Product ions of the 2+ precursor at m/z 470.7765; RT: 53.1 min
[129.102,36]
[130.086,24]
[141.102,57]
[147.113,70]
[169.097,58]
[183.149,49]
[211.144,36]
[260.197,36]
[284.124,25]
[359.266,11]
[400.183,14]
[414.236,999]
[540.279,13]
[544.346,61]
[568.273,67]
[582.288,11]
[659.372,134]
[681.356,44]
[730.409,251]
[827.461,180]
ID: IPADGQVIK
Reliability: confident, 99%
Other possibilities: none in contention
Share of listed intensity explained: 99%; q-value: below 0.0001; Measured neutral mass: 939.538 Da; Stretches of unproven order: G5-Q6
Ion assignments: 129.10 is y1-H2O, 130.09 is y1-NH3, 141.10 is internal-PA-CO, 147.11 is y1, 169.10 is internal-PA, 183.15 is a2, 211.14 is b2, 260.20 is y2, 284.12 is internal-PAD, 359.27 is y3, 400.18 is internal-DGQV, 414.24 is y8++, 544.35 is y5, 568.27 is internal-PADGQV, 582.29 is b6, 659.37 is y6, 681.36 is b7, 730.41 is y7, 827.46 is y8

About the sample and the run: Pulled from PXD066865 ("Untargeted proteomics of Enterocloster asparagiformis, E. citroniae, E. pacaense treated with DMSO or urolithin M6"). Study of urolithin metabolism by gut Enterocloster species. Cultures of E. asparagiformis, E. citroniae and E. pacaense were treated with urolithin M6 or DMSO vehicle, and untargeted proteomics was used to find proteins induced by the urolithin, leading to a 10-hydroxy urolithin dehydroxylase operon (uxd). Experimental condition: material: cell lysate; treatment: vehicle (DMSO); time: 4 h. The proteins had been digested by trypsin. For these measurements the instrument was Orbitrap Fusion.